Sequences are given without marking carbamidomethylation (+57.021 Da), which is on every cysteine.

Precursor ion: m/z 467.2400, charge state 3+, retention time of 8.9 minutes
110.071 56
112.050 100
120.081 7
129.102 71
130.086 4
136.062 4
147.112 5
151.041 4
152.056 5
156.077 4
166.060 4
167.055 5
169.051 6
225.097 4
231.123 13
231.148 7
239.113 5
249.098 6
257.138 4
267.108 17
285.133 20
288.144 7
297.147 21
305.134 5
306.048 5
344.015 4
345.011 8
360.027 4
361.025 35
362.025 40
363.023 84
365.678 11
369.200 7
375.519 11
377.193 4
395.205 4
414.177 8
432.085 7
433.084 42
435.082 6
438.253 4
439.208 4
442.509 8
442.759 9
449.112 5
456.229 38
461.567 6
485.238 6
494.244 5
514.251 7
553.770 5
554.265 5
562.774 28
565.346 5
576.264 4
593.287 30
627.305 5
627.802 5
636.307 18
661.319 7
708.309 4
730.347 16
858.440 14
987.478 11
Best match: KFHEKHHSHRG 99%
Calculated monoisotopic mass: 1398.7017 Da; Explained intensity: 36%; Protein: Histatin-3 (HTN3, P15516); Measured neutral mass: 1398.698 Da; Stretches of unproven order: H9-G11
Ion assignments: 110.071 (H immonium); 456.229 (y4); 593.287 (y5); 562.774 (y9 2+); 297.147 (y5 2+); 636.307 (y10 2+); 730.347 (y6); 858.440 (y7); 987.478 (y8); 365.678 (y6 2+); 375.519 (y9 3+); 414.177 (int. FHE); 120.081 (F immonium); 288.144 (y5-H2O 2+); 369.200 (y3); 461.567 (precursor-NH3 3+); 485.238 (y8-H2O 2+); 494.244 (y8 2+); 553.770 (y9-H2O 2+); 627.802 (y10-H2O 2+ isotope); 554.265 (y9-NH3 2+); 627.305 (y10-H2O 2+); 395.205 (b6-H2O 2+); 576.264 (y5-NH3)

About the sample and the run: Organism of origin: Homo sapiens. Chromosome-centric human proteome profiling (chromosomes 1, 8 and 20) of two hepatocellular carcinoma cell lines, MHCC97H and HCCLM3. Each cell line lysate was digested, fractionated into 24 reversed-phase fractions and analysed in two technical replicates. Experimental condition: run type: fraction series; strain: MHCC97H; material: cells; health: hepatocellular carcinoma; method: Q Exactive, data-dependent LC-MS/MS. Fragmentation technique: HCD.